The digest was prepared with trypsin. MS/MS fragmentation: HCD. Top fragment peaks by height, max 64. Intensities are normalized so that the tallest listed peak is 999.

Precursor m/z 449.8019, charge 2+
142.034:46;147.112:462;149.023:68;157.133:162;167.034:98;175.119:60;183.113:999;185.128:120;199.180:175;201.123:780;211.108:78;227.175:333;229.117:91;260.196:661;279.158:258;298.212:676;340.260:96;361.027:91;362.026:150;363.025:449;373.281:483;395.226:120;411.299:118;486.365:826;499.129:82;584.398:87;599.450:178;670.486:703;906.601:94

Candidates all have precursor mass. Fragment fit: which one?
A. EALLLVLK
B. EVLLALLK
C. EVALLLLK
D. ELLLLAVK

Answer: C, EVALLLLK. The matched b and y ions number 2 for A, 5 for B, 7 for C and 1 for D.

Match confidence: very high, 99%
Matched peaks: 147.11 y1, 260.20 y2, 373.28 y3, 486.37 y4, 599.45 y5, 670.49 y6, 229.12 b2, 211.11 b2-H2O, 395.23 b4-H2O, 201.12 a2, 157.13 AL-CO internal, 185.13 AL internal, 199.18 LL-CO internal, 227.18 LL internal, 298.21 ALL internal, 340.26 LLL internal, 411.30 ALLL internal